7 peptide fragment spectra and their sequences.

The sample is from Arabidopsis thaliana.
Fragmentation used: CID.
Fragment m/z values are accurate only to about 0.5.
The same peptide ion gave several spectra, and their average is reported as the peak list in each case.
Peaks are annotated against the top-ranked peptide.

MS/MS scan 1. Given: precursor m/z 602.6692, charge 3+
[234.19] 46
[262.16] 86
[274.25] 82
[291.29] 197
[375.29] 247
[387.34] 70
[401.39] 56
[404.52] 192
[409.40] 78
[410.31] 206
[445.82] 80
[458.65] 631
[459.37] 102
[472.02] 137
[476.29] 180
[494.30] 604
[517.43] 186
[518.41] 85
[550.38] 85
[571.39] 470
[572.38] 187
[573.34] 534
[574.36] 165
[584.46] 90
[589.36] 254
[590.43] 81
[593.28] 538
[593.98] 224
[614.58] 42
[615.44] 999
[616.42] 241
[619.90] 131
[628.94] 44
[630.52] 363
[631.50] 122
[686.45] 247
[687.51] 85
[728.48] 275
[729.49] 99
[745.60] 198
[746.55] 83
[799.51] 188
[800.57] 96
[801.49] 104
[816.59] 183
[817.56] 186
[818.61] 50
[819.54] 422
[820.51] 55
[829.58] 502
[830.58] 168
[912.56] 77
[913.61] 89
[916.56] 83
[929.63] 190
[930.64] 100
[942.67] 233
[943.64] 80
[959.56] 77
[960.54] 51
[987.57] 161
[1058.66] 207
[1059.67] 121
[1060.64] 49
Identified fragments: 291.29 y(1) | 550.38 y(3) | 819.54 y(6) | 410.31 y(6)^2+ | 445.82 y(7)^2+ | 476.29 b(3) | 573.34 b(4) | 686.45 b(5) | 817.56 b(6) | 409.40 b(6)^2+ | 916.56 b(7) | 458.65 b(7)^2+ | 987.57 b(8) | 494.30 b(8)^2+ | 593.28 b(10)^2+ | 628.94 b(11)^2+ | 274.25 y(1)-NH3 | 801.49 y(6)-H2O | 799.51 b(6)-H2O | 584.46 b(10)-H2O^2+ | 619.90 b(11)-H2O^2+ | 574.36 b(4) isotope | 687.51 b(5) isotope | 800.57 b(6)-H2O isotope | 818.61 b(6) isotope | 820.51 y(6) isotope
Rank 1: (itraq4)-ISMPIMVAPTAMQK(itraq4)
Match confidence: almost certain
Other contenders: none close
From protein: Glycolate oxidase 1 (GLO1, Q9LRR9)
Species: Arabidopsis thaliana

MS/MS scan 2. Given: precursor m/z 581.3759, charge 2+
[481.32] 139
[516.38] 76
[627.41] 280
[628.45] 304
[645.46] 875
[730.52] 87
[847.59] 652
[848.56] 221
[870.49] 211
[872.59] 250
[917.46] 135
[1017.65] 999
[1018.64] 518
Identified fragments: 645.46 y(4) | 847.59 y(6) | 627.41 b(5)-H2O | 730.52 a(6) | 628.45 b(5)-NH3 or y(4)-NH3 | 848.56 y(6) isotope
Rank 1: (itraq4)-GLTTQLLK(itraq4)
Match confidence: highly likely
Other contenders: none close
From protein: Large ribosomal subunit protein bL17c (RPL17, Q9M385)
Species: Arabidopsis thaliana

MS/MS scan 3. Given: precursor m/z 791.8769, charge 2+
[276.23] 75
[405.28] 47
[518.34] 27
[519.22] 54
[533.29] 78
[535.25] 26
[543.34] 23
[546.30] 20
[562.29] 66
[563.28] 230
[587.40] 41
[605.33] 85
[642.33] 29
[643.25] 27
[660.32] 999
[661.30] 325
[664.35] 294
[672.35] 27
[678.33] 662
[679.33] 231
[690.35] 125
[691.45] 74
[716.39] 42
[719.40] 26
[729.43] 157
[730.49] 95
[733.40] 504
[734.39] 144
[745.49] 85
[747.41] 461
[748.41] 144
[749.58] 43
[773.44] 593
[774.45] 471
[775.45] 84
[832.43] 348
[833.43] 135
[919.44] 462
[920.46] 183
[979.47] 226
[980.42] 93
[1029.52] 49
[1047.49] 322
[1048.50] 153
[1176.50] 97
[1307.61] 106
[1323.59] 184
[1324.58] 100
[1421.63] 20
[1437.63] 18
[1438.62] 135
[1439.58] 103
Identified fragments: 276.23 y(2) | 405.28 y(3) | 533.29 y(4) | 733.40 y(6) | 832.43 y(7) | 919.44 y(8) | 1047.49 y(9) | 1176.50 y(10) | 1323.59 y(11) | 664.35 b(4) | 979.47 b(7) | 1307.61 b(10) | 587.40 y(5)-NH3 | 716.39 y(6)-NH3 | 1029.52 y(9)-H2O | 518.34 b(3)-H2O | 519.22 b(3)-NH3 | 920.46 y(8) isotope | 980.42 b(7) isotope | 1048.50 y(9) isotope | 1324.58 y(11) isotope
Rank 1: (itraq4)-DFEQSVEAQETR
Match confidence: almost certain
Other contenders: none close
From protein: V-type proton ATPase subunit C (VHA-C, Q9SDS7)
Species: Arabidopsis thaliana

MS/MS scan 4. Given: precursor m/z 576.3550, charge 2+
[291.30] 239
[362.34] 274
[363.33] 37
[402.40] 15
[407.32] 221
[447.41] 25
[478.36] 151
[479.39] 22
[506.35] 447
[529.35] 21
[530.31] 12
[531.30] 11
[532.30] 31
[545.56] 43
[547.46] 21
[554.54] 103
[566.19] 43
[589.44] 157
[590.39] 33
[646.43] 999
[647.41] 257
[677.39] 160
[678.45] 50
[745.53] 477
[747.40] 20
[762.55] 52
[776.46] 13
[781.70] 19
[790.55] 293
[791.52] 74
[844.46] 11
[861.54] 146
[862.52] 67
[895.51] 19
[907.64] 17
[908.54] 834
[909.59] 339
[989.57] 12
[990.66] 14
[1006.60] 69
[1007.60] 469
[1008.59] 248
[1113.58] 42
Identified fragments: 291.30 y(1) | 362.34 y(2) | 589.44 y(4) | 646.43 y(5) | 745.53 y(6) | 908.54 y(7) | 407.32 b(2) | 506.35 b(3) | 677.39 b(5) | 790.55 b(6) | 861.54 b(7) | 478.36 a(3) | 762.55 a(6) | 363.33 y(2) isotope | 590.39 y(4) isotope | 647.41 y(5) isotope | 678.45 b(5) isotope | 791.52 b(6) isotope | 862.52 b(7) isotope | 909.59 y(7) isotope
Rank 1: (itraq4)-VYVGNLAK(itraq4)
Match confidence: almost certain
Other contenders: none close
From protein: Small ribosomal subunit protein cS22 (PSRP2, Q8VYM4)
Species: Arabidopsis thaliana

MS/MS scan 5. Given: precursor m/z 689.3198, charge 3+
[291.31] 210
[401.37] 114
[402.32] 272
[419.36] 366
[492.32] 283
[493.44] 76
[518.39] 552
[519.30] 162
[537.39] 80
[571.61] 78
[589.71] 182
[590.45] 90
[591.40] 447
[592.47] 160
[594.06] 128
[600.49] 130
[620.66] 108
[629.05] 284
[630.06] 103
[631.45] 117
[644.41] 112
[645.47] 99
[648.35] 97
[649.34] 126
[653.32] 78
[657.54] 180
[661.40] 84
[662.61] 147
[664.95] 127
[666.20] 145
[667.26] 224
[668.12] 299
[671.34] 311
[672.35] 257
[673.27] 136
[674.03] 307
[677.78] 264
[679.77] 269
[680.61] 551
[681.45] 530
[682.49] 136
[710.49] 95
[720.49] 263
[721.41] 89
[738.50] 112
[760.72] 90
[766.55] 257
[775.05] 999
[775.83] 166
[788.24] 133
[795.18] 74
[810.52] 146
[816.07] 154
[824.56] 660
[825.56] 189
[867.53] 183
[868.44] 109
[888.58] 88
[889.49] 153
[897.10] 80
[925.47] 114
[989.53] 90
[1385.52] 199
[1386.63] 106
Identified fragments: 291.31 y(1) | 419.36 y(2) | 518.39 y(3) | 681.45 y(4) | 810.52 y(5) | 925.47 y(6) | 600.49 y(8)^2+ | 674.03 y(9)^2+ | 738.50 y(10)^2+ | 788.24 y(11)^2+ | 897.10 y(13)^2+ | 492.32 b(3) | 591.40 b(4) | 720.49 b(5) | 867.53 b(6) | 571.61 b(8)^2+ | 629.05 b(9)^2+ | 1385.52 b(10) | 775.05 b(11)^2+ | 824.56 b(12)^2+ | 401.37 y(2)-H2O | 402.32 y(2)-NH3 | 493.44 b(3) isotope | 519.30 y(3) isotope | 592.47 b(4) isotope | 682.49 y(4) isotope | 721.41 b(5) isotope | 868.44 b(6) isotope | 1386.63 b(10) isotope
Rank 1: (itraq4)-EAFVEM(ox)C(cam)NDEYVQK(itraq4)
Match confidence: almost certain
Other contenders: none close
From protein: Geranylgeranyl diphosphate reductase, chloroplastic (CHLP, Q9CA67)
Species: Arabidopsis thaliana

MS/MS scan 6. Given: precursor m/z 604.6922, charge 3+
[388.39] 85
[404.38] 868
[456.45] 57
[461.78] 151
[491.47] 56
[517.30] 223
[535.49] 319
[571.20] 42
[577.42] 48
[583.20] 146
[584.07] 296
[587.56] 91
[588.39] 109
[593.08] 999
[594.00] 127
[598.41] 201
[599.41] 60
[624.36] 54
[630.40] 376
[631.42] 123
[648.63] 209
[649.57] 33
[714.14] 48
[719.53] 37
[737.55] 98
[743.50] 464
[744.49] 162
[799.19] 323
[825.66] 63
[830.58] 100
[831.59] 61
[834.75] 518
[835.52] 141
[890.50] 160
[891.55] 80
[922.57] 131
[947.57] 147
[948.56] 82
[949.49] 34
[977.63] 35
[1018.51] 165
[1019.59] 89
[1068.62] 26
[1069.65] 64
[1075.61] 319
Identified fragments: 404.38 y(2) | 737.55 y(5) | 922.57 y(8) | 461.78 y(8)^2+ | 1069.65 y(9) | 535.49 y(9)^2+ | 648.63 y(11)^2+ | 799.19 y(14)^2+ | 388.39 b(3) | 517.30 b(4) | 630.40 b(5) | 743.50 b(6) | 890.50 b(7) | 947.57 b(8) | 1018.51 b(9) | 1075.61 b(10) | 719.53 y(5)-H2O | 631.42 b(5) isotope | 744.49 b(6) isotope | 891.55 b(7) isotope | 948.56 b(8) isotope | 1019.59 b(9) isotope
Rank 1: (itraq4)-ATAELLFGAGHPVIK(itraq4)
Match confidence: almost certain
Other contenders: none close
From protein: Aspartate aminotransferase, chloroplastic (ASP5, P46248)
Species: Arabidopsis thaliana

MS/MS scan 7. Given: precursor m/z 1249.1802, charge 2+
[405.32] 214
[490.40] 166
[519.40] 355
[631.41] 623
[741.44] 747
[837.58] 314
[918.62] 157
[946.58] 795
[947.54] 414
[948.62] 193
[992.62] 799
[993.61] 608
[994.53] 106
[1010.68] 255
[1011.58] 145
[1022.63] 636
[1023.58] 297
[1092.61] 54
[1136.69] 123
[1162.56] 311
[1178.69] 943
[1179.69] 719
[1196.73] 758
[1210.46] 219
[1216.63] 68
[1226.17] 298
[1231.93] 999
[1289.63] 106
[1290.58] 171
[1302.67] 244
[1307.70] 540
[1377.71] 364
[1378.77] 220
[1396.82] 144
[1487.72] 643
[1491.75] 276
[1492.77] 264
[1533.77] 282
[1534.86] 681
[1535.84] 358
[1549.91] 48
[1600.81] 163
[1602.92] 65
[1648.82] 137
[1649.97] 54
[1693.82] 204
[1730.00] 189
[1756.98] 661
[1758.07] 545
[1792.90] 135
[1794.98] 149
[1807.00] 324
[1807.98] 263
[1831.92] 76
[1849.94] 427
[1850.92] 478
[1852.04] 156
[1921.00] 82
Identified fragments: 741.44 y(6) | 1010.68 y(8) | 1196.73 y(10) | 405.32 b(2) | 631.41 b(4) | 946.58 b(8) | 1487.72 b(13) | 1600.81 b(14) | 1756.98 b(15) | 992.62 y(8)-H2O | 1533.77 y(13)-H2O | 1648.82 y(14)-NH3 | 1792.90 y(16)-NH3 | 1849.94 y(17)-NH3 | 490.40 a(3) | 918.62 a(8) | 947.54 b(8) isotope | 993.61 y(8)-H2O isotope | 1011.58 y(8) isotope | 1649.97 y(14)-NH3 isotope | 1758.07 b(15) isotope | 1850.92 y(17)-NH3 isotope
Rank 1: (itraq4)-FILIGSGNPEEGELRPQLLDR
Match confidence: highly likely
Other contenders: none close